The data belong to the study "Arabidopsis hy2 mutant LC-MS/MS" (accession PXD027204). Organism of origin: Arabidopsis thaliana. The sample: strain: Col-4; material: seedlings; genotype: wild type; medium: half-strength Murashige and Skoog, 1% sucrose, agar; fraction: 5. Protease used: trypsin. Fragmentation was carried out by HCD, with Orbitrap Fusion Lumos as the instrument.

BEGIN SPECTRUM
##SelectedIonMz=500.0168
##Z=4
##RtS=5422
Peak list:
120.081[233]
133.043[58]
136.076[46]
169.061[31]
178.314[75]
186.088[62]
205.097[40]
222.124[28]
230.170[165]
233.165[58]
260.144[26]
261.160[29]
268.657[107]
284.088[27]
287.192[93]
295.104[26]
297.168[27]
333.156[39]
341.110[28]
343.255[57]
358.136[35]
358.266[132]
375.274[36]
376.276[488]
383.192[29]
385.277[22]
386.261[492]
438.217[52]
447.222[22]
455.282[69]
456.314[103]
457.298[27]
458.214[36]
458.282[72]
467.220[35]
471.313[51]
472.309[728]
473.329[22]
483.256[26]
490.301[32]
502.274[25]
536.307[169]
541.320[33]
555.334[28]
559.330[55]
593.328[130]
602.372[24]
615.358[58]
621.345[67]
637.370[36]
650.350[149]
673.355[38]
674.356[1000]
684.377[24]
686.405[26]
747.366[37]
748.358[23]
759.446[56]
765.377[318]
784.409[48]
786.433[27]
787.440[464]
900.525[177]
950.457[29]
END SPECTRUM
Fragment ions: 376.276: y1 +K[+229.1629], 536.307: y2 +C[+57.0215], 268.657: y2 2+, 593.328: y3 +G, 297.168: y3 2+, 650.350: y4 +G, 765.377: y5 +N[+0.9840], 383.192: y5 2+, 447.222: y6 2+ +Q, 950.457: y7 +G, 343.255: b1 +[+229.1629]-L, 458.282: b2 +D, 559.330: b3 +T, 674.356: b4 +D, 787.440: b5 +I, 900.525: b6 +L, 358.266: y1-H2O, 260.144: y2-NH3 2+, 467.220: y7-NH3 2+, 541.320: b3-H2O, 759.446: a5, 186.088: int GQ, 205.097: int FG, 233.165: int LF-CO, 261.160: int LF, 333.156: int FGQ, 358.136: int GQN[+0.9840]G, 120.081: immonium F, 133.043: immonium C(cam), 230.170: intact tag
Rank 1: [+229.1629]-LDTDILFGQN[+0.9840]GGC[+57.0215]K[+229.1629]
Reliability: 99%
Formula: C81[13C]8H143N19[15N]2O28S | Matched intensity: 63% | Cleavages seen: 13 of 13 | Precursor neutral mass: 1996.038 Da